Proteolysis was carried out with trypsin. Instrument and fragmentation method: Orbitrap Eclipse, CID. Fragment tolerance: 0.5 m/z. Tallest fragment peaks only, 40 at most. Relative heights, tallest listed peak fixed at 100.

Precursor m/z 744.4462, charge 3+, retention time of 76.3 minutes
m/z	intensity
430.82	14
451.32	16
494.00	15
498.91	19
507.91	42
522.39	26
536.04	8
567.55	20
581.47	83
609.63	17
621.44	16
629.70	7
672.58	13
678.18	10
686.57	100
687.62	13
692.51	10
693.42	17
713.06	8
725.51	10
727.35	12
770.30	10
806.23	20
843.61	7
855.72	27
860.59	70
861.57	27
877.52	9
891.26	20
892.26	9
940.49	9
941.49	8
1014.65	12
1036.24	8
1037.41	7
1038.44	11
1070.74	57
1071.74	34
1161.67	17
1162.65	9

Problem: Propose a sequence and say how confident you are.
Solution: [+304.2071]-AGIFPSHFPLPAAVAK[+304.2071] (confident, 99%)

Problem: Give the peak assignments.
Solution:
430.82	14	y6++
451.32	16	y1
494.00	15	unknown
498.91	19	unknown
507.91	42	b7++
522.39	26	y2
536.04	8	y8++
567.55	20	unknown
581.47	83	b8++
609.63	17	y9++
621.44	16	y3
629.70	7	b9++
672.58	13	unknown
678.18	10	y10++
686.57	100	b10++
687.62	13	unknown
692.51	10	y4
693.42	17	b4
713.06	8	unknown
725.51	10	unknown
727.35	12	unknown
770.30	10	y12++ or b12++
806.23	20	b13++
843.61	7	unknown
855.72	27	b14++
860.59	70	y6
861.57	27	y6 M+1
877.52	9	b6
891.26	20	b15++ or y14-H2O++
892.26	9	unknown
940.49	9	unknown
941.49	8	unknown
1014.65	12	b7
1036.24	8	unknown
1037.41	7	unknown
1038.44	11	unknown
1070.74	57	y8
1071.74	34	y8 M+1
1161.67	17	b8
1162.65	9	b8 M+1

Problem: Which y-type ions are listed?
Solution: y1, y2, y3, y4, y6, y8, y9 and y10.

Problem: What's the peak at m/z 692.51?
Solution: The peak at m/z 692.51 comes from y4, that is, the last 4 residues (AVAK), charge 1+.

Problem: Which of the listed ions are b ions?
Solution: b4, b6, b7, b8, b9, b10, b13 and b14.

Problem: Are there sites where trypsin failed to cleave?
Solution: No site was missed.